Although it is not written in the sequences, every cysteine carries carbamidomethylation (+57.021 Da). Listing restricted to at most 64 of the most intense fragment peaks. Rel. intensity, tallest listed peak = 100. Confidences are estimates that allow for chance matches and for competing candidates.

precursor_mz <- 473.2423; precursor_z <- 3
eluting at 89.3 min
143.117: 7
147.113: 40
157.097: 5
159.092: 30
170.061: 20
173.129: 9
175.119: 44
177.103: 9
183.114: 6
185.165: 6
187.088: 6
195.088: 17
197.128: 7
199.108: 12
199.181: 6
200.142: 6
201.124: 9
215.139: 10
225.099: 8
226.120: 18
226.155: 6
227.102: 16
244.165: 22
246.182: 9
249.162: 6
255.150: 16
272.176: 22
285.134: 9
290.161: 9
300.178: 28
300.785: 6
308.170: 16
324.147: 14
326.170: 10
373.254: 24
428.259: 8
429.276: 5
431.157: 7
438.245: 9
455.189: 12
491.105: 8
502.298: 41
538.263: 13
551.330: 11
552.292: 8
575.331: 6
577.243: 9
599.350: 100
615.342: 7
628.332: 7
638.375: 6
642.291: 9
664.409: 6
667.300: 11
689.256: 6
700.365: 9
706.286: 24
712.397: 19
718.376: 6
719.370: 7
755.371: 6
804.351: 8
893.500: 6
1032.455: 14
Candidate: KM(ox)WDELPEVVR
Assignment confidence: 0.99
Competing matches: none
Modifications: oxidation on M2; Chemical formula: C63H100N16O19S; Error: -1.5 ppm; Species: Rattus norvegicus; Observed mass: 1416.705 Da; Order not shown by the fragments: K1-D4
Labelled peaks: 175.119 y1+ | 373.254 y3+ | 502.298 y4+ | 599.350 y5+ | 300.178 y5++ | 577.243 b4+ | 706.286 b5+ | 642.291 b5-CH4SO+ | 689.256 b5-NH3+ | 755.371 b6-CH4SO+ | 326.170 int. PEV | 431.157 int. WDE | 159.092 imm W

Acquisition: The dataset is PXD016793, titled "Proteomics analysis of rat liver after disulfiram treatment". Organism of origin: Rattus norvegicus. Conditions of this sample: strain: Sprague-Dawley; material: liver; treatment: disulfiram; dose: 100 mg/kg body weight; medium: standard diet; time: 12 weeks. Digest: trypsin. Acquisition details: instrument Q Exactive, fragmentation HCD.